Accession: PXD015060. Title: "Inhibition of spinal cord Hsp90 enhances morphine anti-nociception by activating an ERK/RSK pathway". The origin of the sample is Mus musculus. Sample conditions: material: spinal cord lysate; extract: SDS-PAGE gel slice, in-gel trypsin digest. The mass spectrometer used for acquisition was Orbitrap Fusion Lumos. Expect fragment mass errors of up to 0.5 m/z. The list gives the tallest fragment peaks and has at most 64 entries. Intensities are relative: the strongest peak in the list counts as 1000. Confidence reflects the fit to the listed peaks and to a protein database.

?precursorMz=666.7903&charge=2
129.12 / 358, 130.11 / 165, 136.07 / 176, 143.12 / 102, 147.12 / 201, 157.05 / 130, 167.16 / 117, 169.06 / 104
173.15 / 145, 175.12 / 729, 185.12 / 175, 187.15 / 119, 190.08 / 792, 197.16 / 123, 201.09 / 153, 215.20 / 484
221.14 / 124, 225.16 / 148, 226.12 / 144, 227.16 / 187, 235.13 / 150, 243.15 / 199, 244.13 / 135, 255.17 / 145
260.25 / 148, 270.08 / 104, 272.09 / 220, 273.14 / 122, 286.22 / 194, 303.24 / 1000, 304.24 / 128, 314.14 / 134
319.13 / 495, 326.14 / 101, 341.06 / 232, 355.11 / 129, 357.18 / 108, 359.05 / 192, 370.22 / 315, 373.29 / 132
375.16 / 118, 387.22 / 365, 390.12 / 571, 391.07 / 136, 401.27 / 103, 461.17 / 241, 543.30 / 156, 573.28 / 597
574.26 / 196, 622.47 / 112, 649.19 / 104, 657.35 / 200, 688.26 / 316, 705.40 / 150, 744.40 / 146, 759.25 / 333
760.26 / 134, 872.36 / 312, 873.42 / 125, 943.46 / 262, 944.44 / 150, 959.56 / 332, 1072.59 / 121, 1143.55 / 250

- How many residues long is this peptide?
  12 residues in total.

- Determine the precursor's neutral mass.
  1331.566 Da = 2 × (m/z − 1.00728).

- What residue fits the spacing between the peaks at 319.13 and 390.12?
  A difference of 70.99 is observed; it matches alanine (A), residue mass 71.04.

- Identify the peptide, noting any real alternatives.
  [Acetyl]-M[Oxidation]EAALADGEPDR, probability 99%

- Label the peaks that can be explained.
  - 190.08: b1
- 175.12: y1
- 573.28: y5
- 390.12: b3
- 319.13: b2
- 387.22: y3
- 759.25: y7
- 688.26: y6
- 370.22: y3-NH3
- 872.36: y8
- 943.46: y9
- 1143.55: y11
- 461.17: b4
- 574.26: b5
- 944.44: y9 isotope
- 391.07: b3 isotope
- 157.05: y1-H2O
- 873.42: y8 isotope

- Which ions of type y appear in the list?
  y1, y3, y5, y6, y7, y8, y9 and y11.

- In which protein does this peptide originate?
  Oxysterol-binding protein-related protein 8 (Osbpl8, B9EJ86), residues 1 to 12.